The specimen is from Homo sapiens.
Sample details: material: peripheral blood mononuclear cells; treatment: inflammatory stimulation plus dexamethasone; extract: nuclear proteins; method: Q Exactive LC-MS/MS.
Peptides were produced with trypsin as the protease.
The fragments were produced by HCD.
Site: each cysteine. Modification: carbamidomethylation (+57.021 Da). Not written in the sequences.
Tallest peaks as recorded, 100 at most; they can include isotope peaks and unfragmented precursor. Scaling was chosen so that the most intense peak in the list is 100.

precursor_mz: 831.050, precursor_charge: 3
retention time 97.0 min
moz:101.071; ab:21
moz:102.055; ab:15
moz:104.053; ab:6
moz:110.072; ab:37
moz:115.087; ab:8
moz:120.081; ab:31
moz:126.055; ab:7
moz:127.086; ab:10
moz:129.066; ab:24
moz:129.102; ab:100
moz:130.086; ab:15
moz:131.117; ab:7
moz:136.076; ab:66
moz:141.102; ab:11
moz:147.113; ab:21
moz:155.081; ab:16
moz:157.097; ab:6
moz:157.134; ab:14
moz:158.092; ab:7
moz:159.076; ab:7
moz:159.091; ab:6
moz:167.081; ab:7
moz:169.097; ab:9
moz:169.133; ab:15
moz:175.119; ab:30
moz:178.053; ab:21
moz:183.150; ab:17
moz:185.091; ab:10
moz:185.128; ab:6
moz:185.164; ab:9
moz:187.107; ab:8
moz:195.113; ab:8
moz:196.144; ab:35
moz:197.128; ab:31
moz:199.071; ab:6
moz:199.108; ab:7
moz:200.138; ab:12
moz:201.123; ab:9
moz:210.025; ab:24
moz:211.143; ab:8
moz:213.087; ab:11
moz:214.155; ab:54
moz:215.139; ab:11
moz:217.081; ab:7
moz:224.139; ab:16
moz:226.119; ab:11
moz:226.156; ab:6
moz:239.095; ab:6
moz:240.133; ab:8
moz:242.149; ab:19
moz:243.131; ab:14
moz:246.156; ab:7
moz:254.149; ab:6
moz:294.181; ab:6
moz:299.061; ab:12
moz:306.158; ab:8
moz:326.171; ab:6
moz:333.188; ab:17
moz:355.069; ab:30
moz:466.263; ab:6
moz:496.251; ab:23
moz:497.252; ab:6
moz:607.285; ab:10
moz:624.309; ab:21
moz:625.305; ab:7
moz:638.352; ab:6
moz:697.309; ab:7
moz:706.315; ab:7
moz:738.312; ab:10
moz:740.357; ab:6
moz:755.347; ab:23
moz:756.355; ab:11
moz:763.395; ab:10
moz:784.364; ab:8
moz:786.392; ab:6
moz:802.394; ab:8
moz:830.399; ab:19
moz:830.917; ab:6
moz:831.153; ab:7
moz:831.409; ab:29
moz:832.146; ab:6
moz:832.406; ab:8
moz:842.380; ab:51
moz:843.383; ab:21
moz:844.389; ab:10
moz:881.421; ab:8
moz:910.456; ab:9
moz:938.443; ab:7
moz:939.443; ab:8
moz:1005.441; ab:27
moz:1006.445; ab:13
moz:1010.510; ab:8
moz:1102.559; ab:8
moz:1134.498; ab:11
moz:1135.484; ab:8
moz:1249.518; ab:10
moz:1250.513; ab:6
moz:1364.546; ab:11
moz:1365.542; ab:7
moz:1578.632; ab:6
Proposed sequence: QIIETAKQ[+0.9840]DVDDEYSMQYSAR (0.60); alternatively QIIETAKQDVDDEYSMQYSAR at M+1 (0.35)
The 1 Da shift has two readings: isotope or deamidation.
Protein match: SWI/SNF-related matrix-associated actin-dependent regulator of chromatin subfamily A member 2 (SMARCA2, P51531)
Observed mass: 2490.128 Da
Fragment annotation (top candidate):
ion	m/z
y1	175.12
y2	246.16
y3	333.19
y4	496.25
y5	624.31
y6	755.35
y7	842.38
y8	1005.44
y9	1134.50
y10	1249.52
y11	1364.55
y13	1578.63
b2	242.15
y1-NH3	158.09
y5-NH3	607.29
b2-H2O	224.14
b4-H2O	466.26
b6-H2O	638.35
b9-H2O	1010.51
a1	101.07
a2	214.16
immonium E	102.06
immonium M	104.05
immonium Y	136.08
y4 isotope	497.25
y6 isotope	756.36
y7 isotope	843.38
y7 2nd isotope	844.39
y8 isotope	1006.45
y10 isotope	1250.51
y11 isotope	1365.54